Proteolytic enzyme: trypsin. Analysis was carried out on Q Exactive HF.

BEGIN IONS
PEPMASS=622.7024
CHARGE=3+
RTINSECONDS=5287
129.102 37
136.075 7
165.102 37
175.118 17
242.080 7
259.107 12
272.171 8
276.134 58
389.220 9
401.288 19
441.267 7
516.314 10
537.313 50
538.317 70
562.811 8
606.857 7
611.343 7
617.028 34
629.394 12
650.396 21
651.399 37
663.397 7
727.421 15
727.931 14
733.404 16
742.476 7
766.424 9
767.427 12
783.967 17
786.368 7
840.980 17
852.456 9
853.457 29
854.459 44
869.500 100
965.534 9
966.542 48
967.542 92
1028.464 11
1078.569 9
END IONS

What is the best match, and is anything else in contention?
KGNLQIRDQAILDIIR [0.99]

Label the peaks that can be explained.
[(869.500, "y15++"), (617.028, "prec-NH3+++"), (401.288, "y3+"), (840.980, "y14++"), (175.118, "y1+"), (783.967, "y13++"), (733.404, "b13++"), (727.421, "y12++"), (629.394, "y5+"), (516.314, "y4+"), (562.811, "b10++"), (272.171, "a3+"), (663.397, "y11++"), (606.857, "y10++"), (742.476, "y6+")]

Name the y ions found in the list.
y1, y3, y4, y5, y6, y10, y11, y12, y13, y14 and y15.

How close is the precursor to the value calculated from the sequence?
The deviation from the calculated m/z of 622.7022 is +0.4 ppm.